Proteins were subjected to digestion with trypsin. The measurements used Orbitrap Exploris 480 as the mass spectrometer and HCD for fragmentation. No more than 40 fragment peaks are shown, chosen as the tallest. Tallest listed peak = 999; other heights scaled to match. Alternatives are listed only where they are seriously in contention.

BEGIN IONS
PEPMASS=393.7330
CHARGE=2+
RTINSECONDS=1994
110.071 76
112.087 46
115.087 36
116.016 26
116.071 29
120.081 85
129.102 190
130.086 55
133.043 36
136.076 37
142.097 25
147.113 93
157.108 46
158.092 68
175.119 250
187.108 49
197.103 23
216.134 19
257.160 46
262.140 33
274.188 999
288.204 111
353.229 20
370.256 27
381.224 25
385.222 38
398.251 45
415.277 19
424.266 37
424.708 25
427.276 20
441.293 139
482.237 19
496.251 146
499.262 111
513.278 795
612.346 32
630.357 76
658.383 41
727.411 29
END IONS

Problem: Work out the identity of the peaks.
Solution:
mz,ion
274.188,y2
513.278,b5
175.119,y1
496.251,b5-NH3
630.357,y6
158.092,y1-NH3
257.160,y2-NH3
157.108,y1-H2O
112.087,immonium R-NH3
398.251,b4
385.222,parent-NH3^2
612.346,b6
370.256,a4
381.224,b4-NH3
197.103,b2-NH3

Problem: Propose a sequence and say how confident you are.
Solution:
* RGAIDVR | 95%

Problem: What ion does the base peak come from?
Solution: The peak at m/z 274.188 is y2: the last 2 residues (VR), charge 1+.

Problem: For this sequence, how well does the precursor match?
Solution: Expected m/z 393.7327; deviation +0.8 ppm.

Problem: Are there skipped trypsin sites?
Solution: Yes: after R1 (1 in all).

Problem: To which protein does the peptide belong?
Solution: NAD-dependent malic enzyme (GQ588_06390, A0A857DG73), residues 333 to 339.